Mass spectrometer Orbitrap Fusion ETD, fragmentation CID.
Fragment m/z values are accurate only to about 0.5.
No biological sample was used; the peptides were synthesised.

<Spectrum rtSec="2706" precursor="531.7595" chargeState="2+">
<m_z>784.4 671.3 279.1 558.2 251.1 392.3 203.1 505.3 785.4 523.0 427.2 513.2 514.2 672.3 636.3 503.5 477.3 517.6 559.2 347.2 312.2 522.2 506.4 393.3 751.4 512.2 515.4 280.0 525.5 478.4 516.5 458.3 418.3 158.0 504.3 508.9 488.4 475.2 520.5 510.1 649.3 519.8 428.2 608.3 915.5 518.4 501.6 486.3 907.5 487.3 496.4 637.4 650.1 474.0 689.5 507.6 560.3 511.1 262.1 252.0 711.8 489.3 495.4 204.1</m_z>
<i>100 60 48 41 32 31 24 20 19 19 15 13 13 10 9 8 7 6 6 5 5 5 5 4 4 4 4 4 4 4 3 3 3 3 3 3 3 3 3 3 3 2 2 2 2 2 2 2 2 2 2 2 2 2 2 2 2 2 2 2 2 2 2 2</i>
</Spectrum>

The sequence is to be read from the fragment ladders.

Precursor: m/z 531.7595; charge: 2+; neutral mass: 1061.504 Da.

Here is the y series, read from the C-terminus and starting from water plus a proton (19.018):
y ion 312.2: +293.2 = a gap consistent with H + R
y ion 427.2: +115.0 = D
y ion 558.2: +131.0 = M
y ion 671.3: +113.1 = L/I
y ion 784.4: +113.1 = L/I
y ion 915.5: +131.1 = M
Interval from the last y ion to the full peptide (MH+): 147.0 = F

b series, read from the N-terminus, starting from a proton (1.007):
b2 279.1: +278.1 = a gap consistent with D + Y, or F + M, or M + M(+15.99)
b3 392.3: +113.2 = L/I
b4 505.3: +113.0 = L/I
b5 636.3: +131.0 = M
b6 751.4: +115.1 = D
b ion 907.5: +156.1 = a gap consistent with R, or G + V
From the last b ion up to MH+ less water: 137.0 = H

Putting the steps together: FMLLMD[156.1 Da]H. This is not a full sequence. Each L may be isoleucine.

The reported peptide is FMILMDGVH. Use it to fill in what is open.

156.1 = GV (calculated 156.090)
Peptide mass: 1061.504 Da (calculated).

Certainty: very strong
Ions assigned: 251.1 -> a(2), 279.1 -> b(2), 312.2 -> y(3), 392.3 -> b(3), 393.3 -> b(3)+i, 427.2 -> y(4), 428.2 -> y(4)+i, 458.3 -> y(8)(2+), 477.3 -> a(4), 505.3 -> b(4), 506.4 -> b(4)+i, 523.0 -> precursor-H2O(2+), 558.2 -> y(5), 559.2 -> y(5)+i, 608.3 -> a(5), 636.3 -> b(5), 637.4 -> b(5)+i, 671.3 -> y(6), 672.3 -> y(6)+i, 751.4 -> b(6), 784.4 -> y(7), 785.4 -> y(7)+i, 907.5 -> b(8), 915.5 -> y(8)